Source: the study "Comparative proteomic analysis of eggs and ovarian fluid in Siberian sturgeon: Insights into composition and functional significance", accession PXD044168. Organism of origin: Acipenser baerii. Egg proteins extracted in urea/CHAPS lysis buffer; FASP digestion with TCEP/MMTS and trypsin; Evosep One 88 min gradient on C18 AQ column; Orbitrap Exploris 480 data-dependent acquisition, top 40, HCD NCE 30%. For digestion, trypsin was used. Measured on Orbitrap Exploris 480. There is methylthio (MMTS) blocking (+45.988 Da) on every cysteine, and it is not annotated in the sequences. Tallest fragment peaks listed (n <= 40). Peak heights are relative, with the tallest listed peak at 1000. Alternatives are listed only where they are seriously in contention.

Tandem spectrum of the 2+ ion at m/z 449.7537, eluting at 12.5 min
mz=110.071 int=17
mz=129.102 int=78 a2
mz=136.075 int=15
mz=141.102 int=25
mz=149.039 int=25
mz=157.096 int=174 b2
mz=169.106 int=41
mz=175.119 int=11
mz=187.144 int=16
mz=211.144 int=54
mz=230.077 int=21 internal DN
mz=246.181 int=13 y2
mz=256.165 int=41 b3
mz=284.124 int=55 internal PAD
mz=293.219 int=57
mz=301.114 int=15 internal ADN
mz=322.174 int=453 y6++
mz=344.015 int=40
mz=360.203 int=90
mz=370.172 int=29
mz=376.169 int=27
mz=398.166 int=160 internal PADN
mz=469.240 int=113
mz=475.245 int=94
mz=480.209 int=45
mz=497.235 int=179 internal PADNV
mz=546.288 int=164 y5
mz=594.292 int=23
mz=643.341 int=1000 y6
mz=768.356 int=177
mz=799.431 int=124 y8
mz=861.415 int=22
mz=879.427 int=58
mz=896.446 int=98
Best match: VGVPADNVK - very high
PTMs: none; Matched intensity: 70%; Bond coverage: 5 of 8; Precursor neutral mass: 897.493 Da; Residues the ladder does not order: A5-N7, V8-K9